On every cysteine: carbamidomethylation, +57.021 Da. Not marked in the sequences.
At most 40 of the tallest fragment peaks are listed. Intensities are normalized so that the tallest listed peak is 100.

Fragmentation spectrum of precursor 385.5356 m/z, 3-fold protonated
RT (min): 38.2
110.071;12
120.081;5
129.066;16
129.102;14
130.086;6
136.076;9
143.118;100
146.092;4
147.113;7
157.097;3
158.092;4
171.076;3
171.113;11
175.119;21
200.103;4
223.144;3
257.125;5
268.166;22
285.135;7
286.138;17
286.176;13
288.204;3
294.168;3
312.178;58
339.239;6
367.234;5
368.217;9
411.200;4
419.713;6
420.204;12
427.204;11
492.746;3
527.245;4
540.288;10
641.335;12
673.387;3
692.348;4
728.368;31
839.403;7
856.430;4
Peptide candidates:
#1 GIGAQSTLDHR	near certain
Molecular formula: C47H79N17O17 | Calculated mass: 1153.5840 Da | Mass error: +0.9 ppm | Explained intensity: 68% | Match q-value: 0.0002 | Neutral mass: 1153.585 Da | Residues the ladder does not order: G1-I2, G3-A4
Annotated peaks: H immonium = 110.071, internal GA = 129.066, a2 = 143.118, y1-NH3 = 158.092, b2 = 171.113, y1 = 175.119, internal AQ = 200.103, internal GAQ = 257.125, y2-H2O = 294.168, y2 = 312.178, y7-H2O++ = 419.713, y7-NH3++ = 420.204, y3 = 427.204, y9++ = 492.746, y4 = 540.288, y5 = 641.335, y6 = 728.368, y7-NH3 = 839.403, y7 = 856.430

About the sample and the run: Proteolysis: trypsin. For these measurements the instrument was Orbitrap Exploris 480 and fragmentation was done by HCD.